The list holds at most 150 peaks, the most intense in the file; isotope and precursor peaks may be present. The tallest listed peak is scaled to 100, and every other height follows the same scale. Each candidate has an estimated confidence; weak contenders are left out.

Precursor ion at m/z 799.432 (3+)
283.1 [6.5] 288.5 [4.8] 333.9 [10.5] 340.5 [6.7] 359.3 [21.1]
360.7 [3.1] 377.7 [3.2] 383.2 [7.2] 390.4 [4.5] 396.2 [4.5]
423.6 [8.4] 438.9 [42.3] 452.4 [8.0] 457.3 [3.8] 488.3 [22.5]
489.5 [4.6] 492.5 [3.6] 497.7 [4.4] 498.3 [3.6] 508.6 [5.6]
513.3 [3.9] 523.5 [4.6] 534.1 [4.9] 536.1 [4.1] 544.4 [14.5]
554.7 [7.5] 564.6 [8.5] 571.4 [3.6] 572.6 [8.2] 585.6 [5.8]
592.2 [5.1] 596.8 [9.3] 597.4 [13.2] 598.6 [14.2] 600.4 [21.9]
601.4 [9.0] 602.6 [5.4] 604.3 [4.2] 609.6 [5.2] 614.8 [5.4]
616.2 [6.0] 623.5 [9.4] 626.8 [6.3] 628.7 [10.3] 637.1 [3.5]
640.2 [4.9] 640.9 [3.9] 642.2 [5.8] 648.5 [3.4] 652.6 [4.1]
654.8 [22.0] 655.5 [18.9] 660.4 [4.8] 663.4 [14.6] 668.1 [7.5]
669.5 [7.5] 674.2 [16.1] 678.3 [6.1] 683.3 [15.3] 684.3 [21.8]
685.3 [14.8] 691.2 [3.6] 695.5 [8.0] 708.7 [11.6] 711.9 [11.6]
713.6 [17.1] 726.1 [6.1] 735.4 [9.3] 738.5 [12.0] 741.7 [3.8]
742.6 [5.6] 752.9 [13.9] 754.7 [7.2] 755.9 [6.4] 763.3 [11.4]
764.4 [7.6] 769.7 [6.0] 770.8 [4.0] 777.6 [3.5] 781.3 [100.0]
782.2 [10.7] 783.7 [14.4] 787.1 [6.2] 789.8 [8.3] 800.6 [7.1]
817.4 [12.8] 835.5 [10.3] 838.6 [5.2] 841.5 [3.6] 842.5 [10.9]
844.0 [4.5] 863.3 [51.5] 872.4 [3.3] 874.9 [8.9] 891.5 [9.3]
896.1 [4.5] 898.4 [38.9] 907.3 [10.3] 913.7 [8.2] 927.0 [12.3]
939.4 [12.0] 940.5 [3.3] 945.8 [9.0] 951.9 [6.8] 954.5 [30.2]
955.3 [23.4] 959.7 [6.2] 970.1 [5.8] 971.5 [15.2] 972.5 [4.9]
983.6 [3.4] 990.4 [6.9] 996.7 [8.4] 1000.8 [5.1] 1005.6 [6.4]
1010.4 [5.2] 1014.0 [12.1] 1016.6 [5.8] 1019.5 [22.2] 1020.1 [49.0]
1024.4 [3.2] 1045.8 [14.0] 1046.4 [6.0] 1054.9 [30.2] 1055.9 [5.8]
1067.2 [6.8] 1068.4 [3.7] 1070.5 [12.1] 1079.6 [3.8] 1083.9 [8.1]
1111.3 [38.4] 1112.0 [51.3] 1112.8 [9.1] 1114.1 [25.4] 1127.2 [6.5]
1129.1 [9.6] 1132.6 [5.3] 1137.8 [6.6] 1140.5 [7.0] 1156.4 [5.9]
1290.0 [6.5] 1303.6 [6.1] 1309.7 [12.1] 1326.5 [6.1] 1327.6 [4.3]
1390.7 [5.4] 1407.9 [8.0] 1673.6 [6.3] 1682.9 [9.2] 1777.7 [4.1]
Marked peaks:
359.3 → y3+
488.3 → y4+
544.4 → b5+
628.7 → b13++
713.6 → b15++
842.5 → b8+
891.5 → y18++
898.4 → b19++
913.7 → b9+
927.0 → y19++
971.5 → y9+
972.5 → y9+ iso1
1019.5 → b21++
1020.1 → y21++
1054.9 → b22++
1070.5 → y10+
1112.0 → b23++
1682.9 → b18+
Sequences that fit: {"EDLGEALNAGLATAVGAEIIEAIR": "very high"}
PTMs: none
Chemical formula: C103H174N28O37
Matched intensity: 22%
Bond coverage: 14 of 23
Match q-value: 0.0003
Observed mass: 2395.274 Da
Residues whose order the peaks leave open: E1-L3, G4-E5, L7-N8, G10-T13, G16-E18

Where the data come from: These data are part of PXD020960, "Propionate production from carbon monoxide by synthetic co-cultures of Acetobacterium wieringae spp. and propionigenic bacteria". The study covers Acetobacterium wieringae and Anaerotignum neopropionicum DSM 3847. The study asks how a synthetic co-culture of the carboxydotrophic acetogen Acetobacterium wieringae strain JM and the propionigenic Anaerotignum neopropionicum converts carbon monoxide into propionate. Co-cultures grown on CO with acetate were sampled for proteomics at the acetogenic phase (day 4) and at later propionigenic phases (days 11 and 15); gel lanes were cut into slices and measured separately. Conditions of this sample: strain: Acetobacterium wieringae strain JM + Anaerotignum neopropionicum DSM 3847; material: cell pellet; treatment: carbon monoxide with 20 mM acetate; medium: basal medium with 1 mM formate, 0.1 g/L yeast extract, 20 mM acetate, CO/N2/CO2 (50:30:20) headspace; time: day 4; extract: SDS lysate, in-gel trypsin digest; fraction: gel slice 1. Protease used: trypsin. Spectra were acquired by CID fragmentation; the instrument was LTQ Orbitrap. Expect fragment mass errors of up to 0.5 m/z.